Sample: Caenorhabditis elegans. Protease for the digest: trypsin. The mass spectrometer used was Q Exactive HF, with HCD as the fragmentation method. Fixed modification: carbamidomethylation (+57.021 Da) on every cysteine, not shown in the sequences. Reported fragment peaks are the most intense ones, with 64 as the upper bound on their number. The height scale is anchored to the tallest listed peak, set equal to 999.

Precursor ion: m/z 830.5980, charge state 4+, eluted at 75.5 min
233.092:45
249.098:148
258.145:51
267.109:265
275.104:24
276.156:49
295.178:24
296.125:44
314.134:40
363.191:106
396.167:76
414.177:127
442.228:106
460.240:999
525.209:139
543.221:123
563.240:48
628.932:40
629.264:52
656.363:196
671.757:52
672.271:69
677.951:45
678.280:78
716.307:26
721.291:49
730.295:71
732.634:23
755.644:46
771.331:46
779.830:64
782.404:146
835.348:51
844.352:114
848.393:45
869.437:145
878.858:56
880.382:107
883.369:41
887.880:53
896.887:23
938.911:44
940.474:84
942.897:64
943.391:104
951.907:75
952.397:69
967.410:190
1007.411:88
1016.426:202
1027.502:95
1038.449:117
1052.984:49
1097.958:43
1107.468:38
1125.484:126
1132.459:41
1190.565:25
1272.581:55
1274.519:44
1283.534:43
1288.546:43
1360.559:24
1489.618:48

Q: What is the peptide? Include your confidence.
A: EHFEPEDDHSHVVESQEYSASGS[+79.9663]PVPSEK
Confidence: 0.99
Could also be: n/a

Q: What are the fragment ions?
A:
249.098	b2-H2O
258.145	y2-H2O
267.109	b2
276.156	y2
296.125	PSE-H2O internal
314.134	PSE internal
363.191	y3
396.167	b3-H2O
414.177	b3
442.228	y4-H2O
460.240	y4
525.209	b4-H2O
543.221	b4
563.240	y11++
656.363	y6
671.757	b11-H2O++
677.951	b17+++
678.280	b17+++ isotope
721.291	b12-H2O++
730.295	b12++
779.830	b13++
782.404	y8-H3PO4
835.348	b14-H2O++
844.352	b14++
869.437	y9-H3PO4
878.858	b15-H2O++
880.382	y8
887.880	b15++
940.474	y10-H3PO4
942.897	b16-H2O++
943.391	b16-NH3++
951.907	b16++
967.410	y9
1007.411	b17-H2O++
1016.426	b17++
1027.502	y11-H3PO4
1038.449	y10
1097.958	b18++
1107.468	y11-H2O
1125.484	y11
1132.459	b19-H2O++
1190.565	y12-H3PO4
1283.534	b23-H3PO4++
1288.546	y12